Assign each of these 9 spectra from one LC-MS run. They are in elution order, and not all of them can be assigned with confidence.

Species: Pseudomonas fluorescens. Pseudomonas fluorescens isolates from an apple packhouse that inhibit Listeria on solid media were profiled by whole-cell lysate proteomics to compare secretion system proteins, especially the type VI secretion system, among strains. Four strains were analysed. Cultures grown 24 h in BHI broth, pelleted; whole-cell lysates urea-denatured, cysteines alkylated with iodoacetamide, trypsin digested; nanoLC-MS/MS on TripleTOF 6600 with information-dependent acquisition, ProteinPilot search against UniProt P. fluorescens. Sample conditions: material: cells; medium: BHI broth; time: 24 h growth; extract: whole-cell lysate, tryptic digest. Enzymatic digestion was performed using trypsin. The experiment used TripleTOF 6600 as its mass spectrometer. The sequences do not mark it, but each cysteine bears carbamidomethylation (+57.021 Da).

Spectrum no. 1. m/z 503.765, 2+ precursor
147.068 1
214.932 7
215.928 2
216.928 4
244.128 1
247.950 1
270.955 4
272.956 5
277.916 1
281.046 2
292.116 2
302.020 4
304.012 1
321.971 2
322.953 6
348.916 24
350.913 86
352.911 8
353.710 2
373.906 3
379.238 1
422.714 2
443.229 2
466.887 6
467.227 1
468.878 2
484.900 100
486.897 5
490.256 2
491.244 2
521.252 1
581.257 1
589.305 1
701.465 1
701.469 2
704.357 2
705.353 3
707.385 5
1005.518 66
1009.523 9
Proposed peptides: no confident match

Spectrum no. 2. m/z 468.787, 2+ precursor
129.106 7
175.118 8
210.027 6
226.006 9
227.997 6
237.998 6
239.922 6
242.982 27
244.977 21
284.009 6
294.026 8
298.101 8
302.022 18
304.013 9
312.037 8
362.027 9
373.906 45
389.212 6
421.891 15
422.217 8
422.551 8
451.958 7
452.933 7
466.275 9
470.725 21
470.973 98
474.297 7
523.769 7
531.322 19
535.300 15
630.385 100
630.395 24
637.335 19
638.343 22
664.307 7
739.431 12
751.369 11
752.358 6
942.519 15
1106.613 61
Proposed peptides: none found

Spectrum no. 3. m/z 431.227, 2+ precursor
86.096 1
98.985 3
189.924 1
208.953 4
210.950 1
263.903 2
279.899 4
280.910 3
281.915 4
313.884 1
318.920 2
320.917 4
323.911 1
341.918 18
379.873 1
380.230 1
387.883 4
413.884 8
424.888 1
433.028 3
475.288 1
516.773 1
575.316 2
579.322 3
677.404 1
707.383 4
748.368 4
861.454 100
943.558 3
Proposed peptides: not identified

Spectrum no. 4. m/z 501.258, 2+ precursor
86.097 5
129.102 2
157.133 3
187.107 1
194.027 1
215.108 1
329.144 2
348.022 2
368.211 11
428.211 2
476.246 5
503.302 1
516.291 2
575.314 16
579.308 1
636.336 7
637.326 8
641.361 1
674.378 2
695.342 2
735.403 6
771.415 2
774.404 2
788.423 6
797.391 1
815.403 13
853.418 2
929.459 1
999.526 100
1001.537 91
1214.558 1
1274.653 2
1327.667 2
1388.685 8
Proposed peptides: unidentified

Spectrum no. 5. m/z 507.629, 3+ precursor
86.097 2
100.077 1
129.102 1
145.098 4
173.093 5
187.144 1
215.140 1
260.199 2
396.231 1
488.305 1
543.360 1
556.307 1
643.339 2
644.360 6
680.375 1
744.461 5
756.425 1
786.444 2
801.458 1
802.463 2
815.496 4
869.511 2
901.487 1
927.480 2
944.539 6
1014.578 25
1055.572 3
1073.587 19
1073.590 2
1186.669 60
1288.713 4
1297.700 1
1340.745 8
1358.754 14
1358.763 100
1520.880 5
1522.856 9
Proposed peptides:
  RGDRIVGLQHELK (0.50)
Fragment matches:
* 86.097 = imm(L/I)
* 260.199 = y2
* 680.375 = b6-NH3
* 129.102 = y1-H2O

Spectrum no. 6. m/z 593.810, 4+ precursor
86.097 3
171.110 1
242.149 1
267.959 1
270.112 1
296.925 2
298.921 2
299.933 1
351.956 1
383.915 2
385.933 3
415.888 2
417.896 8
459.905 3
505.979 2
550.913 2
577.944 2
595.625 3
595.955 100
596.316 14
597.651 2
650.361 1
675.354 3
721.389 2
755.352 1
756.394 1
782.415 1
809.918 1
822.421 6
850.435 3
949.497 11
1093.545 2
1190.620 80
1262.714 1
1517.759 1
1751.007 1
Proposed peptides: unknown

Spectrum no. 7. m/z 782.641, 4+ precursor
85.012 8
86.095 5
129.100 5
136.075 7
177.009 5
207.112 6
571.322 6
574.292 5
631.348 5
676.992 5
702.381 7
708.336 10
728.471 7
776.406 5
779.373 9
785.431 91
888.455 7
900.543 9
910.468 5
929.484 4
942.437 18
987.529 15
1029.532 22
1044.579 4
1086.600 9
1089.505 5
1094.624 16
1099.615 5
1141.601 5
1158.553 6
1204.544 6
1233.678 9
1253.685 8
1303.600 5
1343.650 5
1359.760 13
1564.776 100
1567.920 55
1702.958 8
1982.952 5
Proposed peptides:
  YADQAQLELIYANYKNAEPEAAKSAAER (0.60)
Fragment matches:
* 785.431 = y8-H2O
* 1029.532 = y10
* 136.075 = imm(Y)
* 207.112 = a2
* 1982.952 = y18
* 1343.650 = y13
* 86.095 = imm(L/I)

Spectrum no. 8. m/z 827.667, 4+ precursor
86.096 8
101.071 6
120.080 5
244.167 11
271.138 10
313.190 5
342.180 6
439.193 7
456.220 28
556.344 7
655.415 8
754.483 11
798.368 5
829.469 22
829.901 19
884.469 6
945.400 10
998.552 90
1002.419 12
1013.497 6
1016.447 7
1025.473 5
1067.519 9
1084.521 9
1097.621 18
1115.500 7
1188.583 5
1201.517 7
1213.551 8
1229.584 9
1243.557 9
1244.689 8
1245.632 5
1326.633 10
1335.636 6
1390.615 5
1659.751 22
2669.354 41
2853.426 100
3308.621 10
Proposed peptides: unidentified

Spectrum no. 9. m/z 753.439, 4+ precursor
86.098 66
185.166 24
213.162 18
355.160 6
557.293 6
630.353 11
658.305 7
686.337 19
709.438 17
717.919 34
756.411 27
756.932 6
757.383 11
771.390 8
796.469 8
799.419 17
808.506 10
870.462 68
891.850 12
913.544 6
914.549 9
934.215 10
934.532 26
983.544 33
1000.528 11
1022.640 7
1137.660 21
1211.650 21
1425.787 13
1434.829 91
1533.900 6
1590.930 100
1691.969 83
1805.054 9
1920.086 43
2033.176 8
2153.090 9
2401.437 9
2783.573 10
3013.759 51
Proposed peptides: no reliable match